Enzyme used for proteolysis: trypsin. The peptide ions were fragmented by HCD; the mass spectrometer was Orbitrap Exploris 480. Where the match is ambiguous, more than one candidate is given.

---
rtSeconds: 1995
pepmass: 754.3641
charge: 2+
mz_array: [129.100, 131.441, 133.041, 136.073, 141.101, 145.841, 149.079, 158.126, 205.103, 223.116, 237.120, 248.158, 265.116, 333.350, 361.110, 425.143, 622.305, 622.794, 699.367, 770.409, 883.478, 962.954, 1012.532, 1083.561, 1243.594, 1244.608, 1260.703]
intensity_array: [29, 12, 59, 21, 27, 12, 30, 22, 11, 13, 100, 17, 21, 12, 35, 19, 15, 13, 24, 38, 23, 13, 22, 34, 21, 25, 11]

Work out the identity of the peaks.
y2 at 248.158, y6 at 699.367, y7 at 770.409, y8 at 883.478, y9 at 1012.532, y10 at 1083.561, y11 at 1243.594, y11²⁺ at 622.305, b2 at 265.116, b3 at 425.143, y1-H2O at 129.100, a2 at 237.120, imm(C(cam)) at 133.041, imm(Y) at 136.073, y11 iso1 at 1244.608

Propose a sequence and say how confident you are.
TYC(+57.02)AEIAHNISTK
Match probability: 99%

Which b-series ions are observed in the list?
b2 and b3.

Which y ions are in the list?
y2, y6, y7, y8, y9, y10 and y11.

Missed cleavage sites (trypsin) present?
Count: 0.